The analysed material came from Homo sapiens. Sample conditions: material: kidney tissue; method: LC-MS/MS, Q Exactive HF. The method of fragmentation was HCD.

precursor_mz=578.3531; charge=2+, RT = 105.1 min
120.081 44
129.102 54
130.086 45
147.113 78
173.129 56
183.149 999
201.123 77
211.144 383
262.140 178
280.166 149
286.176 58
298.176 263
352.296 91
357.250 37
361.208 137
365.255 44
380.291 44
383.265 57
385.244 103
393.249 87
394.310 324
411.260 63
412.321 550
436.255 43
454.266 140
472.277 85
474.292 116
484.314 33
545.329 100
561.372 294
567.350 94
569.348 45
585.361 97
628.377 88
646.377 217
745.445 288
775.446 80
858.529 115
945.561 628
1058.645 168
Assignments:
* 147.113 = y1 +K
* 262.140 = y2 +D
* 361.208 = y3 +V
* 474.292 = y4 +L
* 545.329 = y5 +A
* 646.377 = y6 +T
* 745.445 = y7 +V
* 858.529 = y8 +I
* 945.561 = y9 +S
* 1058.645 = y10 +L
* 211.144 = b2 +PL
* 298.176 = b3 +S
* 411.260 = b4 +I
* 129.102 = y1-18
* 130.086 = y1-17
* 280.166 = b3-18
* 393.249 = b4-18
* 183.149 = a2
* 383.265 = a4
* 569.348 = p-18(2+)
* 173.129 = internal LS-28
* 201.123 = internal LS
* 286.176 = internal TAL
* 385.244 = internal IVTA
Hits:
  PLSIVTALVDK (0.99)
Modifications: none; Formula: C53H94N12O16; Calculated mass: 1154.6911 Da; Bonds covered: 10 of 10; Source protein: Acyl-coenzyme A thioesterase 9, mitochondrial (ACOT9, Q9Y305); Location: 141-151; Neutral mass: 1154.692 Da; Residues whose order the peaks leave open: none